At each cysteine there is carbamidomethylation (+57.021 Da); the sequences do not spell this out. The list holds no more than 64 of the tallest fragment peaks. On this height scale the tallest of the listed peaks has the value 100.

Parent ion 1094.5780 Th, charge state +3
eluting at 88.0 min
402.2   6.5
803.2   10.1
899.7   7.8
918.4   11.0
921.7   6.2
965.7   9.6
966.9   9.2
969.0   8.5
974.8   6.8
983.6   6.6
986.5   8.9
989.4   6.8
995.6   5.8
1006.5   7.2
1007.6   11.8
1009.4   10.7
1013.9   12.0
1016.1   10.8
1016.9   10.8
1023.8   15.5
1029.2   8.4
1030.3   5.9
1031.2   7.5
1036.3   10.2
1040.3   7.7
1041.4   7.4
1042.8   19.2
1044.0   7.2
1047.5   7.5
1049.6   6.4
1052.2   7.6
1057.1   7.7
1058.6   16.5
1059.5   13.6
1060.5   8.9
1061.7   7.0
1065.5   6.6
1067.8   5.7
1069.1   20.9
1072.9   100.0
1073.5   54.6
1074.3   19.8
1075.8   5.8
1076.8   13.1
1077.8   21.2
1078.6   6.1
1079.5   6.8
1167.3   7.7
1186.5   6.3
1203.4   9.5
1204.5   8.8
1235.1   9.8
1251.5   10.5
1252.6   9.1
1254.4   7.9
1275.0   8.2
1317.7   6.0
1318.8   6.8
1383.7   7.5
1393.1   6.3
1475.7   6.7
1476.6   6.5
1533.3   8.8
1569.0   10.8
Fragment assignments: 803.2: y(7) | 402.2: y(7) 2+ | 918.4: y(8) +D | 1203.4: y(10) +WV | 1016.1: y(18) 2+ | 1073.5: y(19) 2+ +D | 1251.5: b(11) | 983.6: b(18) 2+ | 1475.7: b(26) 2+ | 1533.3: b(27) 2+ +N | 1383.7: y(25)-H2O 2+ | 1006.5: b(9)-NH3 | 1204.5: y(10) 13C | 1252.6: b(11) 13C
Interpretation: IRVENPNSLLDQSTALLTLWVDREGENAK [good]
Elemental formula: C142H233N41O48; Intensity explained: 23%; Neutral mass: 3280.712 Da

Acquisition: The proteins had been digested by trypsin. For these spectra the fragmentation method was CID. The fragment scans are low resolution (about ±0.5 m/z).